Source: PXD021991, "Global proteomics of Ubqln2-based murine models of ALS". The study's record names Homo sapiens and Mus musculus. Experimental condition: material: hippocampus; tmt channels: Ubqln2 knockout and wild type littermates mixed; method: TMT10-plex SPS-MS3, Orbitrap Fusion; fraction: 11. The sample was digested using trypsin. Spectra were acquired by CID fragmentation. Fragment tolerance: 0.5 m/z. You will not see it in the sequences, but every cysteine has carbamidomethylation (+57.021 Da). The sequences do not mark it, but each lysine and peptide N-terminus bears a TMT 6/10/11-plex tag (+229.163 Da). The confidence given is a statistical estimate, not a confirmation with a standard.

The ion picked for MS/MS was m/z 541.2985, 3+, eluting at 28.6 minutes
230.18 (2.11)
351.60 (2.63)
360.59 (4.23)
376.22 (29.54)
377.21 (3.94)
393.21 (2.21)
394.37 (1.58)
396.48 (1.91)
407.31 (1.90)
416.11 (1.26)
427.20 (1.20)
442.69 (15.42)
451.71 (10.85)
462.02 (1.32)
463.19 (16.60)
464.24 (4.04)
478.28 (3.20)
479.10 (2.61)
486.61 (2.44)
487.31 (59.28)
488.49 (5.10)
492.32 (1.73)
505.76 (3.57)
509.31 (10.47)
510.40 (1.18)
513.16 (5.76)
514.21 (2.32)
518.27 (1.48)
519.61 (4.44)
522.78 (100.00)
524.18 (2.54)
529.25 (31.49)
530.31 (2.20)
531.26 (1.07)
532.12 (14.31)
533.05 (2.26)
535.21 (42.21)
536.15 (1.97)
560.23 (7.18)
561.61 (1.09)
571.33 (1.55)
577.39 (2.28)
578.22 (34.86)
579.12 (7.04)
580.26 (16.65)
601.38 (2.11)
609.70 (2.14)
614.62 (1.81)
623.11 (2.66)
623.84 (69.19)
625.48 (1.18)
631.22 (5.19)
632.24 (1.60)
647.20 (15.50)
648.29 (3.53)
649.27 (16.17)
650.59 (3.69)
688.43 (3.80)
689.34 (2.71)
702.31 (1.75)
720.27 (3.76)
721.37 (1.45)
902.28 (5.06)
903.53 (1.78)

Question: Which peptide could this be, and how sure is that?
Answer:
- STTGAPSAAADSK	0.99

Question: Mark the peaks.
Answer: 376.22 is y1+ +K, 463.19 is y2+ +S, 578.22 is y3+ +D, 649.27 is y4+ +A, 720.27 is y5+ +A, 360.59 is y5++, 647.20 is b5+, 902.28 is b8+ +PSA, 451.71 is b8++, 487.31 is b9++ +A, 522.78 is b10++ +A, 580.26 is b11++ +D, 623.84 is b12++ +S, 560.23 is y3-H2O+, 631.22 is y4-H2O+, 442.69 is b8-H2O++, 535.21 is precursor-H2O+++, 377.21 is y1+ isotope, 464.24 is y2+ isotope, 579.12 is y3+ isotope, 632.24 is y4-H2O+ isotope, 648.29 is b5+ isotope, 721.37 is y5+ isotope

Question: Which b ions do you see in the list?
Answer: b5, b8, b9, b10, b11 and b12.

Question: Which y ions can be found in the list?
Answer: y1, y2, y3, y4 and y5.

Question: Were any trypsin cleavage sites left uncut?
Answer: None were missed.